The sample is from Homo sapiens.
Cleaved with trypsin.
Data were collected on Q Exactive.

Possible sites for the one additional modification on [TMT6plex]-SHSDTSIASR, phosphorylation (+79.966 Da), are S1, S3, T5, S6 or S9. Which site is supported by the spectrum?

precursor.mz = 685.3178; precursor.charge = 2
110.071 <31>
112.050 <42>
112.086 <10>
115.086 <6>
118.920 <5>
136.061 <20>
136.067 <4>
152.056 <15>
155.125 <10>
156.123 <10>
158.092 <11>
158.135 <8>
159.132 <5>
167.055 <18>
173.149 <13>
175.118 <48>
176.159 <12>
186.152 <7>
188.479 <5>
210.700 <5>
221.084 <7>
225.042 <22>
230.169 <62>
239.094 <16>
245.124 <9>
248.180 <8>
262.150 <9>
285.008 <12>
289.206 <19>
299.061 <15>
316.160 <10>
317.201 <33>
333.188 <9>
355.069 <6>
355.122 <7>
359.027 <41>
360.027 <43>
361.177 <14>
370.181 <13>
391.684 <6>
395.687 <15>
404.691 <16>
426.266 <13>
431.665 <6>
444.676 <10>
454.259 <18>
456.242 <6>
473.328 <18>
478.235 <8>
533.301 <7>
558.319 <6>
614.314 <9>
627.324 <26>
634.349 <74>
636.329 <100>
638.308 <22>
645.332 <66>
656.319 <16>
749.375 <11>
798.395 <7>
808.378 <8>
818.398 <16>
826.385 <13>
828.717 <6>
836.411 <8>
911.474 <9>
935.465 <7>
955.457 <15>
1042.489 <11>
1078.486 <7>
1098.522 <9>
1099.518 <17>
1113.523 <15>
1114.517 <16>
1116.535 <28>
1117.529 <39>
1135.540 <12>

The peptide is [TMT6plex]-SHS[Phospho]DTSIASR, with the modification on S3. Localization to S3 is in line with b1 at 317.201 and b2 at 454.259; localization to S1 is not. When tested against y6 at 634.349 and y7 at 749.375, the placement at S3 holds and the placement at T5 does not. Placement on S3 fits y5 at 533.301, y6 at 634.349 and y7 at 749.375; placement on S6 does not.

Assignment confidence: 0.99
Ion assignments:
ion	m/z
immonium H	110.071
immonium R-17	112.086
y1-17	158.092
y1	175.118
cleaved tag	230.169
y2-17	245.124
y2	262.150
a1	289.206
y3-17	316.160
b1	317.201
y3	333.188
b5-98^2	370.181
a2	426.266
b2	454.259
y9-98^2	478.235
y5	533.301
y6	634.349
prec-98^2	636.329
b4-98	638.308
y7	749.375
y8-98	818.398
b6-98	826.385
y9-98	955.457